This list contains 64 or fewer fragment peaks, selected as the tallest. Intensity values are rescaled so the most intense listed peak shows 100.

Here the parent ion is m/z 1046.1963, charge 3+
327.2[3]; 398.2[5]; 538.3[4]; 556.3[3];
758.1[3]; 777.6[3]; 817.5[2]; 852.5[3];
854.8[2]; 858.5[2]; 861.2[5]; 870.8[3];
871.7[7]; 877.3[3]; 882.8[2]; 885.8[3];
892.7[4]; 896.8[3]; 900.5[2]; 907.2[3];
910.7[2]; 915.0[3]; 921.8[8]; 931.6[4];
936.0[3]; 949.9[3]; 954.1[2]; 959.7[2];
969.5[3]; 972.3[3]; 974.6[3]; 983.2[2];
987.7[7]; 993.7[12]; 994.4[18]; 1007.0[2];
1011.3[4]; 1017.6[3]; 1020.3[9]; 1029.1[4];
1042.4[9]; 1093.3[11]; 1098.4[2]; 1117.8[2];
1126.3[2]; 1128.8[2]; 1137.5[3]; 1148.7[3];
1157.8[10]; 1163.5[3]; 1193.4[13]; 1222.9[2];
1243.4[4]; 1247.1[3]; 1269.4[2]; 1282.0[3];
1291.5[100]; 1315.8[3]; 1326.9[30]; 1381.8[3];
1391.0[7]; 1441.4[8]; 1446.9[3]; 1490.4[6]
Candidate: SAPTQAPVAETIETPEPVQSGMVYRPPGAR (confidence 90%)
Modified residues: none
Monoisotopic mass: 3135.5659 Da
Matched intensity: 54%
Backbone bonds with an ion: 10 of 29
Taxon: Pogona vitticeps
Neutral mass: 3135.567 Da
Peaks accounted for:
327.2[3] (unassigned); 398.2[5] (unassigned); 538.3[4] (b6-H2O); 556.3[3] (b6);
758.1[3] (unassigned); 777.6[3] (unassigned); 817.5[2] (unassigned); 852.5[3] (unassigned);
854.8[2] (unassigned); 858.5[2] (unassigned); 861.2[5] (unassigned); 870.8[3] (unassigned);
871.7[7] (unassigned); 877.3[3] (unassigned); 882.8[2] (unassigned); 885.8[3] (unassigned);
892.7[4] (unassigned); 896.8[3] (unassigned); 900.5[2] (unassigned); 907.2[3] (unassigned);
910.7[2] (unassigned); 915.0[3] (unassigned); 921.8[8] (y17++); 931.6[4] (unassigned);
936.0[3] (unassigned); 949.9[3] (unassigned); 954.1[2] (unassigned); 959.7[2] (unassigned);
969.5[3] (unassigned); 972.3[3] (unassigned); 974.6[3] (unassigned); 983.2[2] (unassigned);
987.7[7] (unassigned); 993.7[12] (y28+++); 994.4[18] (unassigned); 1007.0[2] (unassigned);
1011.3[4] (unassigned); 1017.6[3] (unassigned); 1020.3[9] (unassigned); 1029.1[4] (unassigned);
1042.4[9] (y19++); 1093.3[11] (y20++); 1098.4[2] (unassigned); 1117.8[2] (unassigned);
1126.3[2] (unassigned); 1128.8[2] (unassigned); 1137.5[3] (unassigned); 1148.7[3] (unassigned);
1157.8[10] (y21++); 1163.5[3] (unassigned); 1193.4[13] (y22++); 1222.9[2] (unassigned);
1243.4[4] (unassigned); 1247.1[3] (unassigned); 1269.4[2] (unassigned); 1282.0[3] (unassigned);
1291.5[100] (y24++); 1315.8[3] (unassigned); 1326.9[30] (y25++); 1381.8[3] (unassigned);
1391.0[7] (y26++); 1441.4[8] (y27++); 1446.9[3] (unassigned); 1490.4[6] (unassigned)

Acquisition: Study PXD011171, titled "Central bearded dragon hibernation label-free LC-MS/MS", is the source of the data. The sample was obtained from Pogona vitticeps. The proteins had been digested by trypsin. MS/MS acquired on Orbitrap Fusion Lumos. Fragment tolerance: 0.5 m/z.